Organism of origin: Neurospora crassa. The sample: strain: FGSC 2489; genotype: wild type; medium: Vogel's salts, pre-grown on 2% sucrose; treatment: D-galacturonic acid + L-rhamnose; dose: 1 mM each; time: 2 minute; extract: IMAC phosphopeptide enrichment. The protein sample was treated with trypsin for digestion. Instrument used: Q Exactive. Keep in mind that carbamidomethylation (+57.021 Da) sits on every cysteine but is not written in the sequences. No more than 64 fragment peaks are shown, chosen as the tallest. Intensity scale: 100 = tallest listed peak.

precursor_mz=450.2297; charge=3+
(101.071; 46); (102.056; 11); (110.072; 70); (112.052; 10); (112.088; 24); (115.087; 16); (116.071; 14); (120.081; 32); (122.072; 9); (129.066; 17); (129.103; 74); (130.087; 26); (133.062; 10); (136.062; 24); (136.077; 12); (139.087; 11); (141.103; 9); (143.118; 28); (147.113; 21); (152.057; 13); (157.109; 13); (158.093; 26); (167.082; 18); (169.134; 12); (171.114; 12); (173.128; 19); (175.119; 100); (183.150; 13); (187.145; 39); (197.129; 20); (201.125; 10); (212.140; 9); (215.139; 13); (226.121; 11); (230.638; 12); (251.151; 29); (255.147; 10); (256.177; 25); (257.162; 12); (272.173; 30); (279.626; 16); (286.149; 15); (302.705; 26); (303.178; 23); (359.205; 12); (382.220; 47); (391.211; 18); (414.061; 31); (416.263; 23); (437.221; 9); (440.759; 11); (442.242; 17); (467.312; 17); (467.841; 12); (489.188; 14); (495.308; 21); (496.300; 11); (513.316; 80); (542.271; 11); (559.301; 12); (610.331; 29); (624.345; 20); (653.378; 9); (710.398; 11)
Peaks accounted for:
* 101.071 = Q immonium
* 112.088 = R-NH3 immonium
* 120.081 = b2-NH3^2
* 157.109 = y1-H2O
* 158.093 = y1-NH3
* 175.119 = y1
* 256.177 = b2
* 257.162 = y4^2
* 286.149 = y2-NH3
* 303.178 = y2
* 382.220 = b4-H3PO4
* 416.263 = y3
* 495.308 = b5-H3PO4
* 513.316 = y4
* 610.331 = b6-H3PO4
* 624.345 = y5-NH3
Possible sequences:
1. RVS[+79.9663]GLDQPLQR [confident, 99%]
Calculated mass: 1347.6660 Da
Error: +0.9 ppm
Explained intensity: 38%
Backbone bonds with an ion: 5 of 10
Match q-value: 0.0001
From protein: PhoD-like phosphatase domain-containing protein (NCU03220, V5IQP6)
Position in protein: 222-232
Measured neutral mass: 1347.667 Da